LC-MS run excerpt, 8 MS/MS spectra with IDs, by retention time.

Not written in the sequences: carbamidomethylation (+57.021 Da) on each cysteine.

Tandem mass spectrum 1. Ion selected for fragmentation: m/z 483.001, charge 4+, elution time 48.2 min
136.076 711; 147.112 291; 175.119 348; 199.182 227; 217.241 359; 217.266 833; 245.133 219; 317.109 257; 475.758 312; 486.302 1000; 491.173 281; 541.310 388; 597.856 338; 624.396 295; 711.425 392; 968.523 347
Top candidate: SSSNDIMLLEQSHALKR (confidence 0.90)
Mods: none
Calculated mass: 1927.9786 Da
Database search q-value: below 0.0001
Source protein: ATP-dependent Clp protease ATP-binding subunit (IGS65_006955, A0AAX1K1P5)
Fragment annotation:
711.425  y6
541.310  y9²⁺
175.119  y1
968.523  y8
597.856  y10²⁺
475.758  y8-H2O²⁺
624.396  y5
491.173  b5
317.109  internal-SND
245.133  internal-IM

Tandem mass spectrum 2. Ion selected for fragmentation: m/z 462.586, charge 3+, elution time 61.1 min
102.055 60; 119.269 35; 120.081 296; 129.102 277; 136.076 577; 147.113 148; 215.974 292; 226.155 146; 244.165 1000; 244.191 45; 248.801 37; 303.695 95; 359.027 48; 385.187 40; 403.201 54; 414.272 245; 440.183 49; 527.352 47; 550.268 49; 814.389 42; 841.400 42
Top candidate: QKYFEYIGIPK (confidence 0.90)
Mods: none
Calculated mass: 1384.7391 Da
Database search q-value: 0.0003
Source protein: YfhO family protein (IGS65_007125, A0AAX1K1T0)
Fragment annotation:
244.165  y2
136.076  imm. Y
120.081  b2-H2O²⁺
129.102  y1-H2O
414.272  y4
147.113  y1
226.155  y2-H2O
102.055  imm. E
403.201  b3-NH3
440.183  internal-YFE
550.268  b4-NH3
527.352  y5
841.400  b6-H2O

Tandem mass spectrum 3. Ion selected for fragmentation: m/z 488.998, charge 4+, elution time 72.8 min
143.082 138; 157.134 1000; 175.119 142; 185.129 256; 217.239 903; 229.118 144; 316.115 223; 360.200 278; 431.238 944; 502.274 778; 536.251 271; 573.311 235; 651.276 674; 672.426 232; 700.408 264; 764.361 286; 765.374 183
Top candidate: AIIDEAFSKEEFAAAARN (confidence 0.90)
Mods: none
Calculated mass: 1951.9640 Da
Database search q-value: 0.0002
Source protein: L-lactate dehydrogenase (ldh, P26283)
Fragment annotation:
157.134  a2
431.238  y4
502.274  y5
360.200  y3
185.129  b2
573.311  y6
316.115  internal-DEA
229.118  internal-ID
143.082  internal-AA

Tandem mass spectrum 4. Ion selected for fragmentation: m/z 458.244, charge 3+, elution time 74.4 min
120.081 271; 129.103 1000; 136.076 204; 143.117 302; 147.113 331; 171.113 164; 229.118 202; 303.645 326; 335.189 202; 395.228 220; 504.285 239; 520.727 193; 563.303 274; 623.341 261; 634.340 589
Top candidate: KFLDM(ox)VVETFK (confidence 0.90)
Mods: oxidation on M5
Calculated mass: 1371.7108 Da
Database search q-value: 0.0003
Source protein: NAD-dependent succinate-semialdehyde dehydrogenase (IGS65_007430, A0AAX1K196)
Fragment annotation:
129.103  y1-H2O
147.113  y1
120.081  imm. F
623.341  y5
504.285  b4
395.228  y3

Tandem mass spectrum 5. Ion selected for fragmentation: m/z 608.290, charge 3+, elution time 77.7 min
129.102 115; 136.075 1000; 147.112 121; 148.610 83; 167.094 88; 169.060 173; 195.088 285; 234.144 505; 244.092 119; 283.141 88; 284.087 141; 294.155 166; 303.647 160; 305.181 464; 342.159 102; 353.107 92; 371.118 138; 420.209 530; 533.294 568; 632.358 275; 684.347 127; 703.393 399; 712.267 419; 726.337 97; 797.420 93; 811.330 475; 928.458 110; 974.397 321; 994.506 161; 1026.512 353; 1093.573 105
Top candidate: EGDSFGHVYQAVIDASK (confidence 0.99)
Mods: none
Calculated mass: 1821.8533 Da
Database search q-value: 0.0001
Fragment annotation:
136.075  imm. Y
533.294  y5
420.209  y4
234.144  y2
811.330  b8-H2O
305.181  y3
712.267  b7-H2O
703.393  y7
974.397  b9-H2O
195.088  internal-GH
632.358  y6
169.060  b2-H2O
294.155  internal-GHV
994.506  y9
284.087  b3-H2O
371.118  b4-H2O
147.112  y1
129.102  y1-H2O
1093.573  y10
167.094  internal-GH-CO

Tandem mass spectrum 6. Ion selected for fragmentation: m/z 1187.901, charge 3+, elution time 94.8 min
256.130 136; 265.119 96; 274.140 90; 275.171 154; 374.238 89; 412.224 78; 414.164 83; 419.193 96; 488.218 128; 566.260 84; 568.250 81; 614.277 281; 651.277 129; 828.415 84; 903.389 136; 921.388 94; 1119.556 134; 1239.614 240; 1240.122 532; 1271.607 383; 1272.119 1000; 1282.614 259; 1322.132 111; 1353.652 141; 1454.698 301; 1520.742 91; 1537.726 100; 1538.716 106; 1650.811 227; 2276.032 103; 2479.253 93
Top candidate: TATYSYYAVPVAGSSDTLLM(ox)TAYMTNRNEVAGK (confidence 0.90)
Mods: oxidation on M20
Calculated mass: 3560.6803 Da
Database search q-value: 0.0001
Source protein: Levansucrase (ftf, P11701)
Fragment annotation:
1272.119  y24²⁺ 13C
1240.122  y24-CH4SO²⁺ 13C
1271.607  y24²⁺
1454.698  y13
1282.614  y11
1239.614  y24-CH4SO²⁺
1650.811  y15-CH4SO
275.171  y3
1353.652  y12
256.130  b3-H2O
903.389  b8-H2O
1119.556  y10
1537.726  y14-CH4SO
419.193  b4-H2O
921.388  b8
274.140  b3
374.238  y4
414.164  internal-YSY

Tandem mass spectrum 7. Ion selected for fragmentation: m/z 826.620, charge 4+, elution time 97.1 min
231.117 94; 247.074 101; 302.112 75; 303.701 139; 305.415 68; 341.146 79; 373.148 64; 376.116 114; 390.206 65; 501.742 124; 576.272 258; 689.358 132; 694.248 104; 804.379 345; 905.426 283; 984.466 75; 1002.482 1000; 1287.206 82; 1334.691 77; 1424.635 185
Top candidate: MDEFGNPTTEVNDKGGYFDLAPTDLADNTR (confidence 0.90)
Mods: none
Calculated mass: 3302.4674 Da
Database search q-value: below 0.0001
Source protein: Glutamine synthetase (glnA, A0AAX1K149)
Fragment annotation:
1002.482  y9
804.379  y7
905.426  y8
576.272  y5
689.358  y6
501.742  y9²⁺
376.116  b3
694.248  b6
247.074  b2
984.466  y9-H2O
390.206  y3

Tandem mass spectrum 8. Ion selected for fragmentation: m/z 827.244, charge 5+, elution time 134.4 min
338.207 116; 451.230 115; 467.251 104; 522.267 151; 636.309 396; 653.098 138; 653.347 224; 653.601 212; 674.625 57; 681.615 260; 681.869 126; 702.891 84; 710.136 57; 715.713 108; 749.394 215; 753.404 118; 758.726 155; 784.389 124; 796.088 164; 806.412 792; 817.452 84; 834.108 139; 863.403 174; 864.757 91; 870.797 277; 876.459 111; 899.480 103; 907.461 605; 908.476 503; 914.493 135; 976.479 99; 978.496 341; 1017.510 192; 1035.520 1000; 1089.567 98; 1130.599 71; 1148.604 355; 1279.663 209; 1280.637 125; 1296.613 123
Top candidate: QIIEFGNPKPLLATEIPEREHVDLIMLGATGLNAFER (confidence 0.90)
Mods: none
Calculated mass: 4131.1827 Da
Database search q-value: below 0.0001
Source protein: Universal stress protein (IGS65_009305, A0AAX1K329)
Fragment annotation:
1035.520  y10
806.412  y7
907.461  y8
636.309  y5
1148.604  y11
978.496  y9
749.394  y6
1279.663  y12
1017.510  y10-H2O
522.267  y4
784.389  b7-H2O
753.404  y14²⁺
338.207  b3-NH3
451.230  y3
876.459  b23³⁺
467.251  b4-NH3
702.891  b13-NH3²⁺
817.452  b15-H2O²⁺
1130.599  y11-H2O

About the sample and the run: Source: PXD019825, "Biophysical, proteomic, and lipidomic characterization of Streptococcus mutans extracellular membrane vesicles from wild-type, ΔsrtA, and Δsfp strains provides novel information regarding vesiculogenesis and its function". Species sampled: Streptococcus mutans serotype C. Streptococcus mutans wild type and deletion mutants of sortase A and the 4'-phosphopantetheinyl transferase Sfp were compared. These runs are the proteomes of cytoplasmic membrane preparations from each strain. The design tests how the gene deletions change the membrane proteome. Enzymatic digestion was performed using trypsin. Note that the instrument was Q Exactive HF.